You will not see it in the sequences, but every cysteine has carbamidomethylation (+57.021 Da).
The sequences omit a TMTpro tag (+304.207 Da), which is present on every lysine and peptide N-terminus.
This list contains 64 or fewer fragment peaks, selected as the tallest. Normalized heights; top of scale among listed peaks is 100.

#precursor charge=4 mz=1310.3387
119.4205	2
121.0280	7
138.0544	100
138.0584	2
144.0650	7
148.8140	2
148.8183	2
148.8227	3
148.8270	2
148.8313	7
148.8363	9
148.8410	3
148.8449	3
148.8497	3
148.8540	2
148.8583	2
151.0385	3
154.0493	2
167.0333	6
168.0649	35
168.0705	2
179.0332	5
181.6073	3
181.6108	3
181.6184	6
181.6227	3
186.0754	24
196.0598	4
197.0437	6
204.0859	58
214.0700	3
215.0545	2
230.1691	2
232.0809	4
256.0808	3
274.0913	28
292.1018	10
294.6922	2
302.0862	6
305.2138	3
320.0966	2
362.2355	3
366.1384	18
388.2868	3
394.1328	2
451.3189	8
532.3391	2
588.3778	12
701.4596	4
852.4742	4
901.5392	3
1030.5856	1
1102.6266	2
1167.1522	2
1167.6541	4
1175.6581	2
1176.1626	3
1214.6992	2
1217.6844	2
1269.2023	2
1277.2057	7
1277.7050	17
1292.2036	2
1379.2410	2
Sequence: GLGFNLTELAEAEIHK with an N-glycan of about 2887 Da, composition not settled, taking the precursor as the M+1 isotope peak 90%
Annotation:
| m/z | ion |
|---|---|
| 138.0544 | HexNAc fragment oxonium |
| 144.0650 | HexNAc fragment oxonium |
| 168.0649 | HexNAc-2H2O oxonium |
| 186.0754 | HexNAc-H2O oxonium |
| 204.0859 | HexNAc oxonium |
| 274.0913 | NeuAc-H2O oxonium |
| 292.1018 | NeuAc oxonium |
| 294.6922 | y2++ |
| 305.2138 | cleaved tag |
| 362.2355 | b1+ |
| 366.1384 | HexHexNAc oxonium |
| 451.3189 | y1+ |
| 532.3391 | b3+ |
| 588.3778 | y2+ |
| 701.4596 | y3+ |
| 901.5392 | y5+ |
| 1030.5856 | y6+ |
| 1175.6581 | Y0++ |
| 1176.1626 | Y0++ iso1 |
| 1214.6992 | y8+ |
| 1277.2057 | Y1++ |
| 1277.7050 | Y1++ iso1 |

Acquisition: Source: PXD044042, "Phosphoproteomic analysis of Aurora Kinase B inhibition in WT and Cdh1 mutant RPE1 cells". The biological material was derived from Homo sapiens. Conditions of this sample: strain: RPE1; material: cells; tmt mix: wild type and Cdh1 mutant, barasertib and untreated. Enzyme used for proteolysis: trypsin. Acquired on Orbitrap Eclipse with HCD.